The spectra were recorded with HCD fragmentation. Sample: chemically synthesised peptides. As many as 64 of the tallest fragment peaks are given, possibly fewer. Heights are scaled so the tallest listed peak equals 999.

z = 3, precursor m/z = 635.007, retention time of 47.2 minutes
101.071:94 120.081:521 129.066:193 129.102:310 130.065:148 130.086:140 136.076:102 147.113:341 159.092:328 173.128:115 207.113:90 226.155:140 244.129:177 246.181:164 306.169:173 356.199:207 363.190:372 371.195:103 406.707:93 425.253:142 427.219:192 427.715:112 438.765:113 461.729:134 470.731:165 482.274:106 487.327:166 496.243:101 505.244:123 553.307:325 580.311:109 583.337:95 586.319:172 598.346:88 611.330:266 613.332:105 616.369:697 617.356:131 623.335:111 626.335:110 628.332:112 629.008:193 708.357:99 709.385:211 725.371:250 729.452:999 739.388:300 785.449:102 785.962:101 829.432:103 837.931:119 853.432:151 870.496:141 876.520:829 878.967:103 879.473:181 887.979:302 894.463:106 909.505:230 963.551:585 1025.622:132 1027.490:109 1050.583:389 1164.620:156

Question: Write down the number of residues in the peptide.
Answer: Residue count: 17.

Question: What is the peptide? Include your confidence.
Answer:
* GAPKQAWNSSFLEQLVK 0.99

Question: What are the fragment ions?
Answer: 101.071 a2, 120.081 imm F, 129.066 b2, 129.102 y1-H2O, 130.086 y1-NH3, 147.113 y1, 159.092 imm W, 226.155 internal-PK, 246.181 y2, 371.195 internal-LEQ, 425.253 internal-APKQ, 427.219 b8++, 438.765 y7++, 461.729 b9-H2O++, 470.731 b9++, 482.274 b5, 487.327 y4, 505.244 b10-H2O++, 553.307 b6, 598.346 y5-H2O, 611.330 internal-PKQAW, 616.369 y5, 629.008 prec-H2O+++, 725.371 internal-PKQAWN, 729.452 y6, 739.388 b7, 829.432 b15++, 853.432 b8, 876.520 y7, 878.967 b16++, 879.473 y15-NH3++, 887.979 y15++, 963.551 y8, 1027.490 b10, 1050.583 y9, 1164.620 y10

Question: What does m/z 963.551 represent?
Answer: Peak m/z 963.551 -> y8: the last 8 residues (SFLEQLVK), charge 1+.

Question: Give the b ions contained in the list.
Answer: b2, b5, b6, b7, b8, b9, b10, b15 and b16.